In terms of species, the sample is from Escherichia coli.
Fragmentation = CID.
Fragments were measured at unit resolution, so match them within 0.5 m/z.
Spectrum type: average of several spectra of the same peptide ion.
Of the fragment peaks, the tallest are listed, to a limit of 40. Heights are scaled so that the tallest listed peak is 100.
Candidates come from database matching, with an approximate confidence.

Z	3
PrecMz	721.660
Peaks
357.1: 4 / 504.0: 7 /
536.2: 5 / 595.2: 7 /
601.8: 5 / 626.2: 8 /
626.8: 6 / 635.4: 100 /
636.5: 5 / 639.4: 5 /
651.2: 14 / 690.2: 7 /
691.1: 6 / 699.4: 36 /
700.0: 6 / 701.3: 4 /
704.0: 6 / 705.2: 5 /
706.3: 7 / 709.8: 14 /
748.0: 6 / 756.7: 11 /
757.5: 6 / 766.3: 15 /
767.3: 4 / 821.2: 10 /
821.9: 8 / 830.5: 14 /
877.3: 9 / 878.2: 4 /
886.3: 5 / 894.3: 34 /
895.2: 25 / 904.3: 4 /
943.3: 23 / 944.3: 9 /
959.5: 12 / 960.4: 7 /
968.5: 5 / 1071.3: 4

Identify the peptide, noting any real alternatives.
INEFFDQPTQGYQDGFEK
How sure: 99%

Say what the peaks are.
| m/z | ion |
|---|---|
| 595.2 | y5 |
| 886.3 | y7 |
| 943.3 | y8 |
| 1071.3 | y9 |
| 536.2 | y9++ |
| 635.4 | y11++ |
| 699.4 | y12++ |
| 756.7 | y13++ |
| 830.5 | y14++ |
| 968.5 | y16++ |
| 357.1 | b3 |
| 651.2 | b5 |
| 766.3 | b6 |
| 894.3 | b7 |
| 639.4 | b11++ |
| 706.3 | y6-NH3 |
| 626.2 | y11-H2O++ |
| 690.2 | y12-H2O++ |
| 821.2 | y14-H2O++ |
| 959.5 | y16-H2O++ |
| 877.3 | b7-NH3 |
| 601.8 | b10-H2O++ |
| 767.3 | b6 13C |
| 878.2 | b7-NH3 13C |
| 895.2 | b7 13C |

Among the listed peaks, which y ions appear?
y5, y7, y8, y9, y11, y12, y13, y14 and y16.

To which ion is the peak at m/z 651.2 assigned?
That's b5 at m/z 651.2, in other words the first 5 residues (INEFF), charge 1+.

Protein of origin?
Methyl-accepting chemotaxis protein I (tsr, P02942), residues 148 to 165.